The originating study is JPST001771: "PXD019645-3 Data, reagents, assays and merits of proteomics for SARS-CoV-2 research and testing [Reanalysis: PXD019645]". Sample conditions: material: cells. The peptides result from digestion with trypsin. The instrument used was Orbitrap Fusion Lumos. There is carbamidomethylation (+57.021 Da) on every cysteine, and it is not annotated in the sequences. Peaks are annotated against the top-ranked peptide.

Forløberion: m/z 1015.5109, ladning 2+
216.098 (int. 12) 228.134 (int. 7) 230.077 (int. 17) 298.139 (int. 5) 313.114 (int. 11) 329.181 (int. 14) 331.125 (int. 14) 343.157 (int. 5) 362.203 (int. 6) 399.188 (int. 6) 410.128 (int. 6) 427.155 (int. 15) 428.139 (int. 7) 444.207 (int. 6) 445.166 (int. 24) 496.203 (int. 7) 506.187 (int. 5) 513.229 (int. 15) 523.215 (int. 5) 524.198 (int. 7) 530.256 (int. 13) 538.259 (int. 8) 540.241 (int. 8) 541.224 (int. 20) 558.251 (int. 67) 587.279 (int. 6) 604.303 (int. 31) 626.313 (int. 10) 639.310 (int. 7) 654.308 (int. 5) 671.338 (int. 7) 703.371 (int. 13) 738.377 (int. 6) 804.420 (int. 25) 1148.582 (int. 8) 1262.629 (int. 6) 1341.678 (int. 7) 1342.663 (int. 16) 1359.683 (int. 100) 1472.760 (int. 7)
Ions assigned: y3 at 362.203, y5 at 604.303, y6 at 703.371, y7 at 804.420, y11 at 1148.582, y12 at 1262.629, y13 at 1359.683, y14 at 1472.760, b2 at 230.077, b3 at 331.125, b4 at 445.166, b5 at 558.251, b6 at 671.338, y5-NH3 at 587.279, y13-H2O at 1341.678, y13-NH3 at 1342.663, b3-H2O at 313.114, b4-H2O at 427.155, b4-NH3 at 428.139, b5-H2O at 540.241, b5-NH3 at 541.224, b6-NH3 at 654.308, a5 at 530.256, int. TN at 216.098, int. NL at 228.134, int. TNL at 329.181, int. DTNL at 444.207
Candidate sequences:
* NDTNLIPNGSSITVNQTNK (prob. 0.99)
Modifications: none | Error: -0.2 ppm | Matched intensity: 84% | Residues the ladder does not order: N1-D2, G9-I12, N15-Q16, T17-K19